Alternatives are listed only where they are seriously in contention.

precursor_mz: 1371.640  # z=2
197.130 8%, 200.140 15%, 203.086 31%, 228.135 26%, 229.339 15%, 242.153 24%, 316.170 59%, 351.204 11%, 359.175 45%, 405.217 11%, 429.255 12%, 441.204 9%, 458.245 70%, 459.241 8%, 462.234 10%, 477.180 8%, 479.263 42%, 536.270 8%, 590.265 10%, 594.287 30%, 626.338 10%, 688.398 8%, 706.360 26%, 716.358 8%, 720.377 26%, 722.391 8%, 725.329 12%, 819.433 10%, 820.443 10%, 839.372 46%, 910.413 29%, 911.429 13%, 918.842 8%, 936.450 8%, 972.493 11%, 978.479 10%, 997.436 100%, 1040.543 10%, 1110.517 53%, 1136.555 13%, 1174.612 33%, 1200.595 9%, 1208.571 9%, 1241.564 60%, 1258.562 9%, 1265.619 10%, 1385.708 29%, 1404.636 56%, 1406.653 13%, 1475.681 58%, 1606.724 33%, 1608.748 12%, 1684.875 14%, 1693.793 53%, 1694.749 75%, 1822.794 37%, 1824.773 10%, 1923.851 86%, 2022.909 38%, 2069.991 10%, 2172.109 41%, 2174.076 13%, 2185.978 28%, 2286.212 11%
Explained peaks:
| m/z | ion |
|---|---|
| 997.436 | y9 |
| 1923.851 | y17 |
| 1241.564 | y11 |
| 316.170 | b3 |
| 1475.681 | y13 |
| 1404.636 | y12 |
| 1110.517 | y10 |
| 839.372 | y7 |
| 479.263 | y4 |
| 2022.909 | y18 |
| 1822.794 | y16 |
| 1606.724 | y14 |
| 203.086 | b2 |
| 594.287 | y5 |
| 910.413 | y8 |
| 2185.978 | y19 |
| 720.377 | b6 |
| 242.153 | internal LQ |
| 1136.555 | b10 |
| 725.329 | y6 |
| 429.255 | b4 |
| 405.217 | internal LQY |
| 351.204 | y3 |
| 820.443 | b7 13C |
| 462.234 | y4-NH3 |
| 819.433 | b7 |
What it could be: {"MAILQYVTESMAYMLSANMDQGFK": "confident, 99%"}
Monoisotopic mass: 2741.2573 Da
Intensity explained: 57%
Cleavages seen: 19 of 23
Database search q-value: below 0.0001
Protein: Very long-chain specific acyl-CoA dehydrogenase, mitochondrial (Acadvl, P50544)
Precursor neutral mass: 2741.265 Da

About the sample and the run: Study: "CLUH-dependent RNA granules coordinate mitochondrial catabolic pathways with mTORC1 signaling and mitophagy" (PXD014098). The sample was taken from Mus musculus. Experimental condition: material: primary hepatocytes; genotype: liver-specific Cluh knockout. Proteolysis: trypsin. Instrument used: Q Exactive. Fragmentation used: HCD.